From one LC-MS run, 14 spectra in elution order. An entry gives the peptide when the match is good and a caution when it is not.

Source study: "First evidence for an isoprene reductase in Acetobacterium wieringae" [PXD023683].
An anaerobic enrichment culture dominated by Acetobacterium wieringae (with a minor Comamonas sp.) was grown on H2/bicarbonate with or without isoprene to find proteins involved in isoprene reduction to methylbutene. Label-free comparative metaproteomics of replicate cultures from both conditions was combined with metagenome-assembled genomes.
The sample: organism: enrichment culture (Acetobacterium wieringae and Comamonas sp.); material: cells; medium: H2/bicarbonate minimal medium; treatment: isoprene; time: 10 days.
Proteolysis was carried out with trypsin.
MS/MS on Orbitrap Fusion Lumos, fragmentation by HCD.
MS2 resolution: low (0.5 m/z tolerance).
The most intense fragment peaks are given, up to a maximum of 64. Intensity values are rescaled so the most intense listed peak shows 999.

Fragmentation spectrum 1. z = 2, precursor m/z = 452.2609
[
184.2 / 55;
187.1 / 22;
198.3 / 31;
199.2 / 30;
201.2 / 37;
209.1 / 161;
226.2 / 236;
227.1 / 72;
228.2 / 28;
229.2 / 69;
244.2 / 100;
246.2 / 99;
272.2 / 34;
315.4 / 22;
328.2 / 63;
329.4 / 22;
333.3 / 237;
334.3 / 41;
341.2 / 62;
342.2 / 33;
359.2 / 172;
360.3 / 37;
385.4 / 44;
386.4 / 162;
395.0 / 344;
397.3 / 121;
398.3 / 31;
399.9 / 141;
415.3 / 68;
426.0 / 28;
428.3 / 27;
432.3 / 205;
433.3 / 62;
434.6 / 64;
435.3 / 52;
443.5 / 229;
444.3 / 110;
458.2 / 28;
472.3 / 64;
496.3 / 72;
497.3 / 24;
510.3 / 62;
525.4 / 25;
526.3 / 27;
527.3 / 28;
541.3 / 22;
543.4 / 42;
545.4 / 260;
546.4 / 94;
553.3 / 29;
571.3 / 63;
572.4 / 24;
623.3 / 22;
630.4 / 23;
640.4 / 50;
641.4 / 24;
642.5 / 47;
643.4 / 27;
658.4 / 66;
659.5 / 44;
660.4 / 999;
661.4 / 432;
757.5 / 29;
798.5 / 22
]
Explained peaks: 226.2 b2-H2O, 244.2 b2, 246.2 y2, 333.3 y3, 341.2 b3-H2O, 359.2 b3, 360.3 b3 M+1, 395.0 y7²⁺, 415.3 y4-NH3, 432.3 y4, 433.3 y4 M+1, 443.5 prec-H2O²⁺, 472.3 b4, 543.4 a5, 545.4 y5, 546.4 y5 M+1, 553.3 b5-H2O, 571.3 b5, 572.4 b5 M+1, 630.4 a6, 640.4 b6-H2O, 642.5 y6-H2O, 658.4 b6, 660.4 y6, 661.4 y6 M+1, 757.5 b7
Rank 1: DKDIVSVK
Chance of being right: 99%
Observed mass: 902.507 Da | Residues whose order the peaks leave open: none

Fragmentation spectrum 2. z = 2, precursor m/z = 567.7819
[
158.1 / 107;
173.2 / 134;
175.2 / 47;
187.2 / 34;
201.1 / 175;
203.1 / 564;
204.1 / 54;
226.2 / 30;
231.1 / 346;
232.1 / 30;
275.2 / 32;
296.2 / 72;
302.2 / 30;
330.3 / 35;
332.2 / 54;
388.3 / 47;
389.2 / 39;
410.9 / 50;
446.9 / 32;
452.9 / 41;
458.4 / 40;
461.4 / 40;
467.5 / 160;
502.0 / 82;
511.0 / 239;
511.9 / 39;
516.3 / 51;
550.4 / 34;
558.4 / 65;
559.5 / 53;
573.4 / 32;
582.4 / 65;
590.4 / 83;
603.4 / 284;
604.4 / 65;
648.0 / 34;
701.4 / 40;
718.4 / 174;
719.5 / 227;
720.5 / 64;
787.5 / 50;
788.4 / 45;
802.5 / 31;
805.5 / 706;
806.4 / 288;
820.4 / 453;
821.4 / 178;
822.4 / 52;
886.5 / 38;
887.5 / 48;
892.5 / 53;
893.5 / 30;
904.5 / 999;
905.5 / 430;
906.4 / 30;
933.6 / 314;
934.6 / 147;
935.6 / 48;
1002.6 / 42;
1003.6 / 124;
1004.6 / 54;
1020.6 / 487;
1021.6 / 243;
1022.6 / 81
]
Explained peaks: 158.1 y1-NH3, 175.2 y1, 203.1 a2, 231.1 b2, 330.3 b3, 388.3 y3, 452.9 y8²⁺, 516.3 y4, 603.4 y5, 604.4 y5 M+1, 701.4 y6-NH3, 718.4 y6, 719.5 a7, 805.5 y7, 806.4 y7 M+1, 886.5 y8-H2O, 887.5 y8-NH3, 904.5 y8, 905.5 y8 M+1, 1003.6 y9, 1004.6 y9 M+1
Rank 1: MVVSDSQVNR
Chance of being right: 99%
Observed mass: 1133.549 Da | Residues whose order the peaks leave open: V8-N9

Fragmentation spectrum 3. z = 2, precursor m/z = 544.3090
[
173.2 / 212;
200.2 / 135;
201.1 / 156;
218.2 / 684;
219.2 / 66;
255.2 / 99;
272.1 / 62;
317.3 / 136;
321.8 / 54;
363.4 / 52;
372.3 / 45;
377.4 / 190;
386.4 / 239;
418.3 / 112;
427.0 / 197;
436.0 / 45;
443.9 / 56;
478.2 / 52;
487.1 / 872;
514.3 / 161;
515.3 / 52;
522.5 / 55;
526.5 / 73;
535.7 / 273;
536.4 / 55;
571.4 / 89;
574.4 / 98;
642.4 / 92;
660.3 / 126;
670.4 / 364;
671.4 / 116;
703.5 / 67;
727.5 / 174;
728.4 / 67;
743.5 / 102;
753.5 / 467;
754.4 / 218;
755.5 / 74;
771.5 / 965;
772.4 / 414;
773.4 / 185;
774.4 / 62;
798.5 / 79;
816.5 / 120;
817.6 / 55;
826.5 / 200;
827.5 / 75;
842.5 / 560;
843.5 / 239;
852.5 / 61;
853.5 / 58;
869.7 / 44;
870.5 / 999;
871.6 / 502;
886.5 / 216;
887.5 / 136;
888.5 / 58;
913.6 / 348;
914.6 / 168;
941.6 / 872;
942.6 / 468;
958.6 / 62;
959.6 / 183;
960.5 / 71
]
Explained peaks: 200.2 y2-H2O, 201.1 y2-NH3, 218.2 y2, 255.2 b2-NH3, 272.1 b2, 317.3 y3, 386.4 b7²⁺, 418.3 y4, 487.1 y9²⁺, 514.3 b4, 515.3 b4 M+1, 535.7 prec-H2O²⁺, 571.4 b5, 574.4 y6, 642.4 a6, 670.4 b6, 671.4 b6 M+1, 703.5 y7, 753.5 b7-H2O, 771.5 b7, 772.4 b7 M+1, 798.5 y8-H2O, 816.5 y8, 817.6 y8 M+1, 852.5 b8-H2O, 870.5 b8, 871.6 b8 M+1, 941.6 b9, 942.6 b9 M+1
Rank 1: DRLEGVTVAK
Chance of being right: 99%
Observed mass: 1086.603 Da | Residues whose order the peaks leave open: none

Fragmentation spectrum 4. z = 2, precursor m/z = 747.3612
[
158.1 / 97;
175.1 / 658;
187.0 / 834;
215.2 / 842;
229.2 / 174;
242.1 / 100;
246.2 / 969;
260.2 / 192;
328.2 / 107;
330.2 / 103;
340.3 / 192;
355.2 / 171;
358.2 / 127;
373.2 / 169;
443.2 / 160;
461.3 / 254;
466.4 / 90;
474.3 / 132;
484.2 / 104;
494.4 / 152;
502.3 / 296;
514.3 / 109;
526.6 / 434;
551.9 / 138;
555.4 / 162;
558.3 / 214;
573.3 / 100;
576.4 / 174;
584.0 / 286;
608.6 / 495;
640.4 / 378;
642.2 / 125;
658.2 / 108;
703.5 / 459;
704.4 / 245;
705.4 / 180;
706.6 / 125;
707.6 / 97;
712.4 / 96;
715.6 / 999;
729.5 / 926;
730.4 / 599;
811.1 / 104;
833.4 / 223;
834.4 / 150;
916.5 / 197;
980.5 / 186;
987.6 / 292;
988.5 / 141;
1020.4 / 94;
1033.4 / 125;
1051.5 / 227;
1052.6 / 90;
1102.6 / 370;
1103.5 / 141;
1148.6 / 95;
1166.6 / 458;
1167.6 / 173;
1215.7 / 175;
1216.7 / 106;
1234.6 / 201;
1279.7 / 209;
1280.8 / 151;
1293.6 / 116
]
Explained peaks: 187.0 a2, 215.2 b2, 260.2 y2, 328.2 b3, 443.2 b4, 461.3 y4, 514.3 b5, 526.6 y9²⁺, 558.3 y5-H2O, 576.4 y5, 584.0 y10²⁺, 640.4 y11²⁺, 704.4 y6, 833.4 y7, 834.4 y7 M+1, 980.5 y8, 1033.4 b9, 1051.5 y9, 1052.6 y9 M+1, 1102.6 b10-H2O, 1148.6 y10-H2O, 1166.6 y10, 1167.6 y10 M+1, 1234.6 b11, 1279.7 y11, 1280.8 y11 M+1
Rank 1: DVLDAM[Oxidation]EKDSNIK
Chance of being right: 99%
Observed mass: 1492.708 Da | Residues whose order the peaks leave open: D1-V2, S10-N11, I12-K13

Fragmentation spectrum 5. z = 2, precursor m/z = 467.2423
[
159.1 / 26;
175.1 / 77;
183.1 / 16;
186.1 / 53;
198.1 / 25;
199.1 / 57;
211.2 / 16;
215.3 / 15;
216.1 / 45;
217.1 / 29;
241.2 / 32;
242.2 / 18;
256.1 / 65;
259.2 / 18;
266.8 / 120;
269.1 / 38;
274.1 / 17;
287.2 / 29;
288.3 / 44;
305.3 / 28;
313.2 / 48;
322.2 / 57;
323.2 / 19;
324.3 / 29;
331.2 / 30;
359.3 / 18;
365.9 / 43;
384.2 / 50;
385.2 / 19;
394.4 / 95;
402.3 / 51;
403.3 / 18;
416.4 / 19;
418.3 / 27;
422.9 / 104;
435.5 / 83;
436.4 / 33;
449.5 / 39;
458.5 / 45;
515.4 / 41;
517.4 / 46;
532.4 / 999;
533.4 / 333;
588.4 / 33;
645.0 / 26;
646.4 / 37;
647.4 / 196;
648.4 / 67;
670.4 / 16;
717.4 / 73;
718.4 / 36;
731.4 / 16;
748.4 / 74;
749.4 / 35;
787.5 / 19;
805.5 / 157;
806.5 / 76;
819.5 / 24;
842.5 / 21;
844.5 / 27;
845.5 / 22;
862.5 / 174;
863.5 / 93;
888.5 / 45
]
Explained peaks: 175.1 y1, 186.1 b3, 266.8 y4²⁺, 269.1 b4-H2O, 287.2 b4, 305.3 y2-NH3, 322.2 y2, 384.2 b5-H2O, 394.4 y7-H2O²⁺, 402.3 b5, 403.3 b5 M+1, 418.3 y3-NH3, 422.9 y8-H2O²⁺, 515.4 y4-NH3, 532.4 y4, 533.4 y4 M+1, 647.4 y5, 648.4 y5 M+1, 748.4 y6, 749.4 y6 M+1, 787.5 y7-H2O, 805.5 y7, 806.5 y7 M+1, 844.5 y8-H2O, 862.5 y8, 863.5 y8 M+1
Rank 1: AGGTDPIFR
Chance of being right: 99%
Observed mass: 932.470 Da | Residues whose order the peaks leave open: P6-I7

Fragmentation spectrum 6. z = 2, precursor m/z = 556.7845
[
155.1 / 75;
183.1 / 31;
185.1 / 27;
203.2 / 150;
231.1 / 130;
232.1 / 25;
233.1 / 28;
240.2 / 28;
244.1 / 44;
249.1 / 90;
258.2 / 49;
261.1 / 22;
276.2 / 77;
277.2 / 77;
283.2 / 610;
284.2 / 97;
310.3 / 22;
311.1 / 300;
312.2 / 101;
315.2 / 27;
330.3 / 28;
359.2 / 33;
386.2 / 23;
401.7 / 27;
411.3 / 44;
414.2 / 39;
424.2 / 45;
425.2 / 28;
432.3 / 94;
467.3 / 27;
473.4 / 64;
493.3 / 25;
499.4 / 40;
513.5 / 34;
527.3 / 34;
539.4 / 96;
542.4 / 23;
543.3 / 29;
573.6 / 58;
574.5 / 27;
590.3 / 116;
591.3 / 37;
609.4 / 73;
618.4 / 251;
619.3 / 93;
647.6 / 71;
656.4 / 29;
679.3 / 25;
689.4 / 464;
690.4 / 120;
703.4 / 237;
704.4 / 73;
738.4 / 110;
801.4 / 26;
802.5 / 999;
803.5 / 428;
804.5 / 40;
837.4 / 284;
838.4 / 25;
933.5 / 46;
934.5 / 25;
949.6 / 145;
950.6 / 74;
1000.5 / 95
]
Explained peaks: 258.2 y2-H2O, 276.2 y2, 283.2 a2, 311.1 b2, 401.7 y8²⁺, 414.2 y4-H2O, 424.2 b3, 432.3 y4, 467.3 a4, 543.3 y5-H2O, 618.4 y6, 619.3 y6 M+1, 689.4 y7, 690.4 y7 M+1, 738.4 b7, 802.5 y8, 803.5 y8 M+1, 837.4 b8, 838.4 b8 M+1, 949.6 y9, 950.6 y9 M+1
Rank 1: YFLAGEGVEK
Chance of being right: 99%
Observed mass: 1111.554 Da | Residues whose order the peaks leave open: G5-E6, E9-K10

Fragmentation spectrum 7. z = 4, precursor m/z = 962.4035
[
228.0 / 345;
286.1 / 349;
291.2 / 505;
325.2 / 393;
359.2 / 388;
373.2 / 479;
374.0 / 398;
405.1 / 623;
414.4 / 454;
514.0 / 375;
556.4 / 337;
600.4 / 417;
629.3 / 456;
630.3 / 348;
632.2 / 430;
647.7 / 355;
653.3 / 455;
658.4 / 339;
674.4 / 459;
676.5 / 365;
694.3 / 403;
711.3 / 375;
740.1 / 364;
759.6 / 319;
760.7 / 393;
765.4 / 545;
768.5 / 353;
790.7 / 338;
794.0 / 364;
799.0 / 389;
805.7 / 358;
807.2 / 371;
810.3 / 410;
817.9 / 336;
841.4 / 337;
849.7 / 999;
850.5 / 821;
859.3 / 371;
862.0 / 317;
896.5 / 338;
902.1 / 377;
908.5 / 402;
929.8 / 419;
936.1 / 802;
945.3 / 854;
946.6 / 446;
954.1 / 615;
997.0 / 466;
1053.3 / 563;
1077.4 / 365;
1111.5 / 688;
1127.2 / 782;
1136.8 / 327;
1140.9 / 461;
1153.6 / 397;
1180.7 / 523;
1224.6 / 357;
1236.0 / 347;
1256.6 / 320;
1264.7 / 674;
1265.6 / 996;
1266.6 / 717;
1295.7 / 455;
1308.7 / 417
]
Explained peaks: 694.3 b6, 765.4 b7, 1111.5 y9
Rank 1: MYEQAAAQQAPDEQETTDQGDDDVVDAEYEEVKE
Chance of being right: 60%
Observed mass: 3845.585 Da

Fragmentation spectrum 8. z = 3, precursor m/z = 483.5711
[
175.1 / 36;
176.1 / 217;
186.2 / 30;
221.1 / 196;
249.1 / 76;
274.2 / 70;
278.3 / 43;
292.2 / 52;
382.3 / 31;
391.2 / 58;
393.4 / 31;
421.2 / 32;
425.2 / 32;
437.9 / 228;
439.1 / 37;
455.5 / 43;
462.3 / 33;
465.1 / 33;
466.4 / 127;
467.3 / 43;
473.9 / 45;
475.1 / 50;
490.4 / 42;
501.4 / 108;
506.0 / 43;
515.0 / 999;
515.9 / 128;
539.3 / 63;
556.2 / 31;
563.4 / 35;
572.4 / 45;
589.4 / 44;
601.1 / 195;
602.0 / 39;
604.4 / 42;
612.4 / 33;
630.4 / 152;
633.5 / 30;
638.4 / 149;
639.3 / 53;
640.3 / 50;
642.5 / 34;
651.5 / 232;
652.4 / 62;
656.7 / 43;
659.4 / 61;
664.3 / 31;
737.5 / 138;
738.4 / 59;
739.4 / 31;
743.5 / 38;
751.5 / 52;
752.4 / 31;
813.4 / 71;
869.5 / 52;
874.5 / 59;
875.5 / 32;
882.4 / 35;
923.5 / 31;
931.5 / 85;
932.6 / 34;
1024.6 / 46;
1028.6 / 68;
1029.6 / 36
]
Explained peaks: 221.1 a2, 249.1 b2, 421.2 b4, 425.2 y3, 437.9 y7²⁺, 466.4 y8²⁺, 515.0 y9²⁺, 539.3 y4, 572.4 y10²⁺, 601.1 y11²⁺, 638.4 y5, 639.3 y5 M+1, 651.5 y12²⁺, 737.5 y6, 738.4 y6 M+1, 874.5 y7, 875.5 y7 M+1, 931.5 y8, 932.6 y8 M+1, 1024.6 b10, 1028.6 y9, 1029.6 y9 M+1
Rank 1: FTGDPGHVVNFMK
Chance of being right: 99%
Observed mass: 1447.691 Da | Residues whose order the peaks leave open: F11-K13

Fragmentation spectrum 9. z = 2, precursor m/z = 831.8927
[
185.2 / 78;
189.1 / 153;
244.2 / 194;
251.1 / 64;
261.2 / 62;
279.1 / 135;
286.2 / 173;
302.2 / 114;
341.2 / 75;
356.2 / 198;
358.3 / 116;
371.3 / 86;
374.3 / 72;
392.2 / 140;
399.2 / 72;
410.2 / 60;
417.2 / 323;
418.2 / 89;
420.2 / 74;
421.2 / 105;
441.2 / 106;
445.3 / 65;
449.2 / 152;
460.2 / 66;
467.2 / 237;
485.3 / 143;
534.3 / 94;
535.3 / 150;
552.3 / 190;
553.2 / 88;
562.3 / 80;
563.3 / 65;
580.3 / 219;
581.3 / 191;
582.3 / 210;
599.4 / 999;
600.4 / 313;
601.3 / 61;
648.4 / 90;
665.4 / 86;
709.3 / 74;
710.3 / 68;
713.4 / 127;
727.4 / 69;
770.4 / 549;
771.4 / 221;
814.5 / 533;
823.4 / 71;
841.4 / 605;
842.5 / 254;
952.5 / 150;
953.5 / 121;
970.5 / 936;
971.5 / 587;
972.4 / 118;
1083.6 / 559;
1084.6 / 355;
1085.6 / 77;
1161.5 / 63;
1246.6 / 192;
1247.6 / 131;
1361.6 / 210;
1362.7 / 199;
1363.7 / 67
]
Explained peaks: 189.1 b2, 244.2 y2, 302.2 b3, 341.2 y3-NH3, 358.3 y3, 399.2 b4-H2O, 417.2 b4, 418.2 b4 M+1, 421.2 y9²⁺, 445.3 y4, 485.3 y5-NH3, 552.3 a5, 562.3 b5-H2O, 580.3 b5, 582.3 y6-NH3, 599.4 y6, 600.4 y6 M+1, 665.4 a6, 713.4 y7, 770.4 y8, 771.4 y8 M+1, 841.4 y9, 842.5 y9 M+1, 952.5 y10-H2O, 970.5 y10, 971.5 y10 M+1, 1083.6 y11, 1084.6 y11 M+1, 1161.5 b11, 1246.6 y12, 1247.6 y12 M+1, 1361.6 y13, 1362.7 y13 M+1
Rank 1: MGIDYIEAGNPGSNPK
Chance of being right: 99%
Observed mass: 1661.771 Da | Residues whose order the peaks leave open: M1-G2, P15-K16

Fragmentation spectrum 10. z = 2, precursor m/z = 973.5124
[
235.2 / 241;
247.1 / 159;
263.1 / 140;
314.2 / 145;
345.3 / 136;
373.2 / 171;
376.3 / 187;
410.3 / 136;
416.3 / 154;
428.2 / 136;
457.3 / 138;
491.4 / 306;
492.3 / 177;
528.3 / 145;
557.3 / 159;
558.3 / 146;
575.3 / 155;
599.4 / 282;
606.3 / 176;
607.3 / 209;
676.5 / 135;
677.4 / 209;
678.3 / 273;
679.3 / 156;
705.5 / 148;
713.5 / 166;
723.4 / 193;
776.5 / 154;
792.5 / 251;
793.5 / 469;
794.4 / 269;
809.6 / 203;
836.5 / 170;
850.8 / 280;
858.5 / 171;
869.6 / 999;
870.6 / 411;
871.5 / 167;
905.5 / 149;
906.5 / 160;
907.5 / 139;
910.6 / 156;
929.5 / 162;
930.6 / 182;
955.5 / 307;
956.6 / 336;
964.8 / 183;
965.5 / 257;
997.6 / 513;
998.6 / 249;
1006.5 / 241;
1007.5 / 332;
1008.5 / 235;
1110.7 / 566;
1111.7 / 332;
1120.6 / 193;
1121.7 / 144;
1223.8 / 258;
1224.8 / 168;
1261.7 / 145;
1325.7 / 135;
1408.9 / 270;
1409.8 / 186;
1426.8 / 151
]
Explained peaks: 247.1 b2, 345.3 y3, 410.3 b3, 416.3 y4, 528.3 y5-NH3, 676.5 y12²⁺, 723.4 b6, 836.5 b7, 850.8 y15²⁺, 869.6 y8, 870.6 y8 M+1, 964.8 prec-H2O²⁺, 997.6 y9, 998.6 y9 M+1, 1110.7 y10, 1111.7 y10 M+1, 1223.8 y11, 1224.8 y11 M+1, 1408.9 y13, 1409.8 y13 M+1
Rank 1: MDYQGQIIKPLNEAAVR
Chance of being right: 99%
Observed mass: 1945.010 Da | Residues whose order the peaks leave open: M1-D2, P10-E13, A15-R17

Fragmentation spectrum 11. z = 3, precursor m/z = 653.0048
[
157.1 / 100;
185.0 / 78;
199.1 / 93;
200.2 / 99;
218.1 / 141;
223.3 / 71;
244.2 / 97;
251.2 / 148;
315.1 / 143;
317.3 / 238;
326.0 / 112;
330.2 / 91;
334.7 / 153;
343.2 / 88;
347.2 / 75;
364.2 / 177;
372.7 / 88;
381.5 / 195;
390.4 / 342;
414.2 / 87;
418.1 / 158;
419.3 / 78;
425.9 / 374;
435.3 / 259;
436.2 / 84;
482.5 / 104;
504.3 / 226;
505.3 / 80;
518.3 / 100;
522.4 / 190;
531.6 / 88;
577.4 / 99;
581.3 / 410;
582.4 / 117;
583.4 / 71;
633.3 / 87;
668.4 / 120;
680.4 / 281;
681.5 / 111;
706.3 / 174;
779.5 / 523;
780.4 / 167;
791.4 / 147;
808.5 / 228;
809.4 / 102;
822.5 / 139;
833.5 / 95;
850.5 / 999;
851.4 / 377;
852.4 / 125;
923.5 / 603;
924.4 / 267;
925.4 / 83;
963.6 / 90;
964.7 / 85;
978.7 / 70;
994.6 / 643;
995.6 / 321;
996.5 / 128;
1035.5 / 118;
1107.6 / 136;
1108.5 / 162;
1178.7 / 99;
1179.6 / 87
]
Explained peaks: 200.2 y2-H2O, 218.1 y2, 223.3 a2, 251.2 b2, 330.2 y3-NH3, 347.2 y3, 364.2 b3, 390.4 b7²⁺, 418.1 y4, 425.9 b8²⁺, 435.3 b4, 436.2 b4 M+1, 482.5 b9²⁺, 504.3 b5-H2O, 505.3 b5-H2O M+1, 522.4 b5, 581.3 y5, 582.4 y5 M+1, 633.3 b6-H2O, 680.4 y6, 681.5 y6 M+1, 779.5 b7, 780.4 b7 M+1, 808.5 y7, 809.4 y7 M+1, 822.5 a8, 833.5 b8-NH3, 850.5 b8, 851.4 b8 M+1, 923.5 y8, 924.4 y8 M+1, 963.6 b9, 994.6 y9, 995.6 y9 M+1, 1107.6 y10, 1178.7 y11, 1179.6 y11 M+1
Rank 1: HILASEQALADQVYAEAK
Chance of being right: 99%
Observed mass: 1955.993 Da | Residues whose order the peaks leave open: H1-I2, E6-Q7, A17-K18

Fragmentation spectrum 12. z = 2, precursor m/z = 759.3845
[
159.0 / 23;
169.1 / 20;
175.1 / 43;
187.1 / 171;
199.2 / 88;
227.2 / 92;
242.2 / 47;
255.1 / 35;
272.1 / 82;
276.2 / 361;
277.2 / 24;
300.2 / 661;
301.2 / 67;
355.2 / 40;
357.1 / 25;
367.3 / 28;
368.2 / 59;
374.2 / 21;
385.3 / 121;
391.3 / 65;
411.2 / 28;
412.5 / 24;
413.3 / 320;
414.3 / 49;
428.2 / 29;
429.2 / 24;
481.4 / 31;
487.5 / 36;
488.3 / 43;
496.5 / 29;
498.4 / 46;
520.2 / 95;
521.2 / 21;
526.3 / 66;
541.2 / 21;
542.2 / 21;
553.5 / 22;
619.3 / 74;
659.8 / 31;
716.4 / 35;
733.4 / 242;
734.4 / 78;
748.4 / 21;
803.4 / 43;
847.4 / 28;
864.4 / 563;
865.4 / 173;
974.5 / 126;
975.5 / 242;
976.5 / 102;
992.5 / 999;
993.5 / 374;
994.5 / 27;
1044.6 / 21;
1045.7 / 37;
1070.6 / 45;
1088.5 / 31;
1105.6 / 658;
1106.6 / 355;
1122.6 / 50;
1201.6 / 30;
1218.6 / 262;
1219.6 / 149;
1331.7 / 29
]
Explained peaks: 159.0 a2, 169.1 b2-H2O, 175.1 y1, 187.1 b2, 272.1 a3, 276.2 y2, 300.2 b3, 367.3 y6²⁺, 374.2 y3-NH3, 385.3 a4, 391.3 y3, 413.3 b4, 414.3 b4 M+1, 498.4 a5, 520.2 y4, 521.2 y4 M+1, 526.3 b5, 553.5 y9²⁺, 619.3 y5, 716.4 y6-NH3, 733.4 y6, 734.4 y6 M+1, 847.4 y7-NH3, 864.4 y7, 865.4 y7 M+1, 974.5 y8-H2O, 975.5 y8-NH3, 976.5 y8-NH3 M+1, 992.5 y8, 993.5 y8 M+1, 1088.5 y9-NH3, 1105.6 y9, 1106.6 y9 M+1, 1201.6 y10-NH3, 1218.6 y10, 1219.6 y10 M+1, 1331.7 y11
Rank 1: GEILIQMNVEDTR
Chance of being right: 99%
Observed mass: 1516.754 Da | Residues whose order the peaks leave open: G1-E2

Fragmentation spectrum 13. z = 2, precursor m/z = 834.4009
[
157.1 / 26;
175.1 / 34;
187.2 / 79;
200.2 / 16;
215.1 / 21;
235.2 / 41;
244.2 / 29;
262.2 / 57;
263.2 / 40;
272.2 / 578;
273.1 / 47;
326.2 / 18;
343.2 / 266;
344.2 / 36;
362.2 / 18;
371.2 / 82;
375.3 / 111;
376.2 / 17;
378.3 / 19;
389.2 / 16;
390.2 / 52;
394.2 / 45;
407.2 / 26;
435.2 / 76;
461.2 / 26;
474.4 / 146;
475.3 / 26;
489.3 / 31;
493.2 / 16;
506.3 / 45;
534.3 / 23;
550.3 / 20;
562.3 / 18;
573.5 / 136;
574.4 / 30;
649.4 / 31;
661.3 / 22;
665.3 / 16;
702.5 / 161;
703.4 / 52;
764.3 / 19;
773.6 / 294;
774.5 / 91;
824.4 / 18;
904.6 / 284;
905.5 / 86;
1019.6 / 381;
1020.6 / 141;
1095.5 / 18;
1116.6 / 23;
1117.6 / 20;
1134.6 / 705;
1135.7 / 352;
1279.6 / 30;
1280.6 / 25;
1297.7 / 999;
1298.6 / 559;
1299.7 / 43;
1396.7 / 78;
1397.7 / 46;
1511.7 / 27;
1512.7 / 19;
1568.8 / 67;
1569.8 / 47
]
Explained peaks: 175.1 y1, 262.2 y2, 272.2 b3, 343.2 a4, 371.2 b4, 375.3 y3, 376.2 y3 M+1, 474.4 y4, 475.3 y4 M+1, 506.3 a5, 534.3 b5, 573.5 y5, 574.4 y5 M+1, 702.5 y6, 703.4 y6 M+1, 764.3 b7, 773.6 y7, 774.5 y7 M+1, 904.6 y8, 905.5 y8 M+1, 1019.6 y9, 1020.6 y9 M+1, 1095.5 b10, 1116.6 y10-H2O, 1134.6 y10, 1135.7 y10 M+1, 1279.6 y11-H2O, 1297.7 y11, 1298.6 y11 M+1, 1396.7 y12, 1397.7 y12 M+1, 1511.7 y13, 1512.7 y13 M+1, 1568.8 y14, 1569.8 y14 M+1
Rank 1: VGDVYDDMAEVVLSR
Chance of being right: 99%
Observed mass: 1666.787 Da | Residues whose order the peaks leave open: none

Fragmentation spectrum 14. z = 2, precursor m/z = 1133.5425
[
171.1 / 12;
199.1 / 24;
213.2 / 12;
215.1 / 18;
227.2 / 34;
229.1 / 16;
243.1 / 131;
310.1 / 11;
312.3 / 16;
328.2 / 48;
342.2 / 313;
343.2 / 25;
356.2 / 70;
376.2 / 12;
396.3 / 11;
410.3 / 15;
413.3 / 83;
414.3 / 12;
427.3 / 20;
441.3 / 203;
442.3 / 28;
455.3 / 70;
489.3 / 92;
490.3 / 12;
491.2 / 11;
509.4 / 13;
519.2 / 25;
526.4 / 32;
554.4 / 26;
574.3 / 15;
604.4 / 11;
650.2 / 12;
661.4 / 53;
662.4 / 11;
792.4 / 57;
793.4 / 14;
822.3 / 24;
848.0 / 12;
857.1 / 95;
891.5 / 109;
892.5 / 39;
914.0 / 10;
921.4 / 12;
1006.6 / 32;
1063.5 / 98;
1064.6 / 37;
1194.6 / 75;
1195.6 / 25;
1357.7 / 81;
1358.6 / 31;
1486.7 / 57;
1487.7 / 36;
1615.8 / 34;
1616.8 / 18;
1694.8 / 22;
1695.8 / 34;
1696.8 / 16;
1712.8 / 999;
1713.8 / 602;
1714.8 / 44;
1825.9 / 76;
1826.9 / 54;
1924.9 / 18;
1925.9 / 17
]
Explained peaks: 243.1 b2, 342.2 b3, 413.3 a4, 441.3 b4, 442.3 b4 M+1, 489.3 y4, 490.3 y4 M+1, 526.4 a5, 554.4 b5, 604.4 y5, 661.4 y6, 662.4 y6 M+1, 792.4 y7, 793.4 y7 M+1, 857.1 y15²⁺, 891.5 y8 or b8-H2O, 1006.6 y9, 1063.5 y10, 1064.6 y10 M+1, 1194.6 y11, 1195.6 y11 M+1, 1357.7 y12, 1358.6 y12 M+1, 1486.7 y13, 1487.7 y13 M+1, 1615.8 y14, 1616.8 y14 M+1, 1694.8 y15-H2O, 1695.8 y15-NH3, 1696.8 y15-NH3 M+1, 1712.8 y15, 1713.8 y15 M+1, 1825.9 y16, 1826.9 y16 M+1
Rank 1: LEVVIPEEYMGDVMGDINSR
Chance of being right: 99%
Observed mass: 2265.070 Da | Residues whose order the peaks leave open: L1-E2, D12-V13, I17-R20